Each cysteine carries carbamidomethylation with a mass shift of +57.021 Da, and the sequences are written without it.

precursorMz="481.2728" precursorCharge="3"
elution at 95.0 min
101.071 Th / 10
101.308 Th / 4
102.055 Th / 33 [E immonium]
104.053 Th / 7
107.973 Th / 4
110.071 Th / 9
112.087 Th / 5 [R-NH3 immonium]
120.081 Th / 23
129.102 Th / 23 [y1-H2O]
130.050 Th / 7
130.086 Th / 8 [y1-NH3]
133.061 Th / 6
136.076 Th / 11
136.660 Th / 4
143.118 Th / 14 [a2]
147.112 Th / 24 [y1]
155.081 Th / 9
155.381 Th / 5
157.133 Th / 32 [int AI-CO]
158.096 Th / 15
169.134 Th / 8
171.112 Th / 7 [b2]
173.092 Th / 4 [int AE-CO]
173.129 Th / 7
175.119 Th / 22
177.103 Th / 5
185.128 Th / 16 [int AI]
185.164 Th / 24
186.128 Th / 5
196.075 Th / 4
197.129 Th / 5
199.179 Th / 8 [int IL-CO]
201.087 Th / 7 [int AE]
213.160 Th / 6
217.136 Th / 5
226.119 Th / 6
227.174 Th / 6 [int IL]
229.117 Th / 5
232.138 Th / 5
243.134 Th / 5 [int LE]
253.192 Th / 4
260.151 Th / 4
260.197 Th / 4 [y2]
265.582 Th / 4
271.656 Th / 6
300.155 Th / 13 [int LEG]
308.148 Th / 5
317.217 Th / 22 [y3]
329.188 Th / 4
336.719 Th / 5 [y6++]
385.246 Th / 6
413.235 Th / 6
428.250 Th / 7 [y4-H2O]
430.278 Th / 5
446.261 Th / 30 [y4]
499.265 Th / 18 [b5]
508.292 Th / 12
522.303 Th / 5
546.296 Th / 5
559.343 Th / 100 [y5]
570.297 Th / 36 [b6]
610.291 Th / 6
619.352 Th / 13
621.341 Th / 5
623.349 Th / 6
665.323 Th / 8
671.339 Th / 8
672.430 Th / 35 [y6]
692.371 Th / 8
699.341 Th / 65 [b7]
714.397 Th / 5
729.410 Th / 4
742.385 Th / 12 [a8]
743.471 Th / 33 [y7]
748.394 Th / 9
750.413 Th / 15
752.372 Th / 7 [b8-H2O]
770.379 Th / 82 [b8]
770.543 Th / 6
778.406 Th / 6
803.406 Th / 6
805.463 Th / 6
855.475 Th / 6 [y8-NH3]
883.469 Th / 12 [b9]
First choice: GLRGDAEAILEGLK, 0.99
Calculated mass: 1440.7936 Da
Bonds covered: 10 of 13
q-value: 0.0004
Order not shown by the fragments: G1-L2, R3-D5

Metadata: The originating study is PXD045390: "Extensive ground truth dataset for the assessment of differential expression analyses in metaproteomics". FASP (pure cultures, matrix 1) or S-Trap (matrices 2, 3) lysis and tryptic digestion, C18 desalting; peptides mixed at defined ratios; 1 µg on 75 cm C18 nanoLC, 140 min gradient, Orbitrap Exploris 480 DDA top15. Digestion enzyme: trypsin. Spectra from Orbitrap Exploris 480, fragmentation method HCD.